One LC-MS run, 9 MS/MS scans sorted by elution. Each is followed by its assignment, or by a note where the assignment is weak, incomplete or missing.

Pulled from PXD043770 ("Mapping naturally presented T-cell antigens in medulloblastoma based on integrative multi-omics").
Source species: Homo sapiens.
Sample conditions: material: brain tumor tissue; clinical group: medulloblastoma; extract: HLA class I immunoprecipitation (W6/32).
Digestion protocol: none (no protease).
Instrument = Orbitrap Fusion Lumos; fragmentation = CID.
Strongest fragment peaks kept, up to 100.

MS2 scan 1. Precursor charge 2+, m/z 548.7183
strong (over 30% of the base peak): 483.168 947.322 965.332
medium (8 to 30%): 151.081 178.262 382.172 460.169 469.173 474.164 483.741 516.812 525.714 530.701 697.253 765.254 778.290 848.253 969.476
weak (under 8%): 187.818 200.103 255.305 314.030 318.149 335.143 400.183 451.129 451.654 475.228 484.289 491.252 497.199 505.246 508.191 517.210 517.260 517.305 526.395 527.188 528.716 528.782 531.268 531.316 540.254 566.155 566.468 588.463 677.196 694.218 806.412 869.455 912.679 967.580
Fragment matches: nothing assigned
Leading candidate: no confident match
Observed mass: 1095.422 Da

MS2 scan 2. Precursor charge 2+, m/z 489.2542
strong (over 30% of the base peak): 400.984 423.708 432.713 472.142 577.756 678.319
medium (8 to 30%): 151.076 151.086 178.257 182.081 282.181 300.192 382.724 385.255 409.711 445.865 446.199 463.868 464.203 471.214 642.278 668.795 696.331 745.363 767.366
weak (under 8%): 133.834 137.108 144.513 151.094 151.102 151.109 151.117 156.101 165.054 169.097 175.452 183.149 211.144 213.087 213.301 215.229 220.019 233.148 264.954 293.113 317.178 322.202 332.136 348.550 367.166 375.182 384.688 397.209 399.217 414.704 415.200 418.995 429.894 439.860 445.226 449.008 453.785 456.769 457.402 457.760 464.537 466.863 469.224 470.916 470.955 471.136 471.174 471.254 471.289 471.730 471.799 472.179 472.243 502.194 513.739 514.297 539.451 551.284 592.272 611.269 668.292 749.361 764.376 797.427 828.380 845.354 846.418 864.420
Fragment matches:
432.71  y(8)++
423.71  b(8)++
678.32  y(6)-H2O
767.37  y(7)
696.33  y(6)
745.36  b(7)
282.18  b(3)
211.14  b(2)
414.70  b(8)-H2O++
233.15  y(2)
864.42  y(8)
183.15  a(2)
749.36  y(7)-H2O
375.18  y(7)-H2O++
Leading candidate: LPAPNHDTL
ID confidence: 85%
Alternative assignments: something else (15%)
Precursor mass error: -4.0 ppm | Observed mass: 976.494 Da

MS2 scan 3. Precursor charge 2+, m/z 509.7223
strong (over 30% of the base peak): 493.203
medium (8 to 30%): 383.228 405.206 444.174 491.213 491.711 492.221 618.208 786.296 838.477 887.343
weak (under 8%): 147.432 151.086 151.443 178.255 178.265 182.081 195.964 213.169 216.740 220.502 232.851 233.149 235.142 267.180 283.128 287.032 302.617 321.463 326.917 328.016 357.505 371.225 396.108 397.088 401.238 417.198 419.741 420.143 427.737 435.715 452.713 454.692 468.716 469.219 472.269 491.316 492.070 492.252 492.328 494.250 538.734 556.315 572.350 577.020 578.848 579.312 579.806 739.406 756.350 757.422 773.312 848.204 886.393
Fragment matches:
383.23  y(4)-H2O
618.21  b(5)
887.34  b(8)
786.30  b(7)
233.15  y(2)
401.24  y(4)
Leading candidate: M[Oxidation]PEEDPATL
ID confidence: 40%
Alternative assignments: something else (60%)
Observed mass: 1017.430 Da

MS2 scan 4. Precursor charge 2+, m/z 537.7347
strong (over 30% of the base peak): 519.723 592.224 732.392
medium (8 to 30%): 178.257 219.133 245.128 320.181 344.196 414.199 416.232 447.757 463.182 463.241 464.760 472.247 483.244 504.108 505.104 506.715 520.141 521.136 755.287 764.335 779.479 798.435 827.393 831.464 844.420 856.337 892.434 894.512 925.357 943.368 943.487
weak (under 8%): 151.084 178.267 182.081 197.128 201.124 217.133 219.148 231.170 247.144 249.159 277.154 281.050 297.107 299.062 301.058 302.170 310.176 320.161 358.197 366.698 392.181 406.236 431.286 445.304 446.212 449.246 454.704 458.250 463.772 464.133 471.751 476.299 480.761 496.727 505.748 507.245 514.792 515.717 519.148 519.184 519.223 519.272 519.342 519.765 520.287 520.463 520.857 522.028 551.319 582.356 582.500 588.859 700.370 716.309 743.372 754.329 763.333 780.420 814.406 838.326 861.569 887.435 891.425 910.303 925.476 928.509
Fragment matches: nothing assigned
Leading candidate: not identified
Observed mass: 1073.455 Da
Seems to contain ions of: FPVPKPIDY (2+, m/z 538.30): y(1) 182.08, b(2) 245.13, y(2) 297.11, b(3) 344.20, y(4) 507.25, y(6) 732.39, b(7) 779.48, y(7) 831.46, b(8) 894.51, y(8) 928.51

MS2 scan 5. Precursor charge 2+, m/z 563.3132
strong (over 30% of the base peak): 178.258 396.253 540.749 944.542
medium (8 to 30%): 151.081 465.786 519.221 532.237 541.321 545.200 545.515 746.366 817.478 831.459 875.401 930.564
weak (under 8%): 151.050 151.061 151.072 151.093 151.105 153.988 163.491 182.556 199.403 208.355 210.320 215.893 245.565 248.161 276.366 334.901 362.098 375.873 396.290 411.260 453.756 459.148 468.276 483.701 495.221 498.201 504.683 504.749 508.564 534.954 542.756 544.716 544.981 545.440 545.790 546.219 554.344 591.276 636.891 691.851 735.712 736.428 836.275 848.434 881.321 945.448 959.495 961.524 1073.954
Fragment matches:
944.54  b(8)
831.46  b(7)
848.43  y(7)-NH3
961.52  y(8)-NH3
736.43  y(6)
Leading candidate: FLEEALKLY
ID confidence: 25%
Alternative assignments: something else (75%)
Observed mass: 1124.612 Da

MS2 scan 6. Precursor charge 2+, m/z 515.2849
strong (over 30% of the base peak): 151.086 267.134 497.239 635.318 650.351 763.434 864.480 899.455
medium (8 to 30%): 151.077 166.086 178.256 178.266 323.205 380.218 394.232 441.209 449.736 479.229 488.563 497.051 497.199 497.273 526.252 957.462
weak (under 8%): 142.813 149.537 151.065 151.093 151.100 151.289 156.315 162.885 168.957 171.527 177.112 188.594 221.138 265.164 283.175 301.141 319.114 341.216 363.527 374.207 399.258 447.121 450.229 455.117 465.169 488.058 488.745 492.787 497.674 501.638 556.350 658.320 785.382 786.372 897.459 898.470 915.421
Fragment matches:
763.43  b(7)
267.13  y(2)
864.48  b(8)
899.46  y(8)-NH3
650.35  b(6)
380.22  y(3)
166.09  y(1)
898.47  y(8)-H2O
341.22  internal-NLI
Leading candidate: LPDPNLITF
ID confidence: 65%
Alternative assignments: something else (35%)
Observed mass: 1028.555 Da

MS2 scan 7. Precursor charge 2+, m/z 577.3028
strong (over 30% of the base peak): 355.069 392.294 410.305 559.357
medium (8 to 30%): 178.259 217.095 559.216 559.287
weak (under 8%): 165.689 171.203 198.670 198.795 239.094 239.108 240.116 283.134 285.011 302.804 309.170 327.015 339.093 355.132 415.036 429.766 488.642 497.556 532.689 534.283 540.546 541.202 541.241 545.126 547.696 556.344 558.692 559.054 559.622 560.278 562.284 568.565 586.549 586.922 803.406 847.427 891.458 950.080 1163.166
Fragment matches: nothing assigned
Leading candidate: no reliable match
Observed mass: 1152.591 Da

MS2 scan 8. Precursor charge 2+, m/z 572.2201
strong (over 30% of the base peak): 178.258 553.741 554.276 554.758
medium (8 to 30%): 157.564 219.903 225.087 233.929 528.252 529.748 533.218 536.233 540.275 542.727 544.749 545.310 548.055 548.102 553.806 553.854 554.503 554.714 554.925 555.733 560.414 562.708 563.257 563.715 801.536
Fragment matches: nothing assigned
Leading candidate: none found
Observed mass: 1142.426 Da

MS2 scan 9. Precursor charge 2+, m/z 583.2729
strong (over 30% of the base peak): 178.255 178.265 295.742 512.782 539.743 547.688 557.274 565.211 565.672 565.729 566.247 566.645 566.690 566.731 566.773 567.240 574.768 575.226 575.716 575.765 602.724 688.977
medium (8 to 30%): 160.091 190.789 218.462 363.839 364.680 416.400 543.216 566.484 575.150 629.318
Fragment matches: nothing assigned
Leading candidate: unidentified
Observed mass: 1164.531 Da